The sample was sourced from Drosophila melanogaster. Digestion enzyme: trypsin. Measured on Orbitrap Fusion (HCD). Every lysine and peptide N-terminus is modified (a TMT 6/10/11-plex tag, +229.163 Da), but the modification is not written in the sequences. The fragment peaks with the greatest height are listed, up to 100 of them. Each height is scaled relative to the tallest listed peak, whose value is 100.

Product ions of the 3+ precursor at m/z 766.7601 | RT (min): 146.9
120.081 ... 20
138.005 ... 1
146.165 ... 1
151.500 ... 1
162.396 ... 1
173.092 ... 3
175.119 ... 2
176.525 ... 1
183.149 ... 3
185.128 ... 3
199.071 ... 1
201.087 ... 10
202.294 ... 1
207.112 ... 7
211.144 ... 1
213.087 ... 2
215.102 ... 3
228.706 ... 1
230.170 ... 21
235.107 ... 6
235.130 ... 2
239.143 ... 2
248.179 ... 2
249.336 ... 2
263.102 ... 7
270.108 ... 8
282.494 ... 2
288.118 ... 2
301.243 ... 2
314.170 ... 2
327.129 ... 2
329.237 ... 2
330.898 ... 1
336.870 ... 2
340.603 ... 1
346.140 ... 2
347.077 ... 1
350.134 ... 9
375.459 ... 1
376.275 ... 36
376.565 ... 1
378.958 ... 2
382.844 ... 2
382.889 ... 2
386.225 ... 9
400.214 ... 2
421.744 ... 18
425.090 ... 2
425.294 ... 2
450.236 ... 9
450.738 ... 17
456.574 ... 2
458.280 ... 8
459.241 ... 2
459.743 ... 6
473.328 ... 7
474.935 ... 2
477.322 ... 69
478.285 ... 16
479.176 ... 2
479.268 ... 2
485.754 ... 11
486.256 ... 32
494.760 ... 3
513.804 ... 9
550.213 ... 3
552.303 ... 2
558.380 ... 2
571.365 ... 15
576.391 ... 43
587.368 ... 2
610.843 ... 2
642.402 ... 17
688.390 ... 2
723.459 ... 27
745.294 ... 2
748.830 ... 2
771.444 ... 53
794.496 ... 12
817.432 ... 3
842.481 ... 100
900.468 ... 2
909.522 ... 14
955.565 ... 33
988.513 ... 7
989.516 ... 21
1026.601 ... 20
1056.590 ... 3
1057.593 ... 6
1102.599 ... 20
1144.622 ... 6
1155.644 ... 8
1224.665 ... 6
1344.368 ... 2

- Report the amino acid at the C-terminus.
  Lysine, K.

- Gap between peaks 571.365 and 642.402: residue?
  For a gap of 71.037, the match is alanine (A), with residue mass 71.037.

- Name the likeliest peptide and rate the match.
  VELAEAIAESFDAFVTK
Match probability: 0.99

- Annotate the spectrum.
  F immonium 120.08; internal AE-CO 173.09; internal LA 185.13; internal AE 201.09; internal SF-CO 207.11; cleaved tag 230.17; internal SF 235.11; internal FD 263.10; internal AES-H2O 270.11; internal AES 288.12; a1 301.24; internal ELA 314.17; b1 329.24; internal SFD 350.13; y1 376.28; b2 458.28; y2 477.32; internal ESFD 479.18; y3-H2O 558.38; b3 571.37; y3 576.39; b4 642.40; y4 723.46; b5 771.44; y5 794.50; b6 842.48; y6 909.52; b7 955.57; b8 1026.60; y7 1056.59; b9 1155.64; b10-H2O 1224.67

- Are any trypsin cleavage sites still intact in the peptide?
  No, none.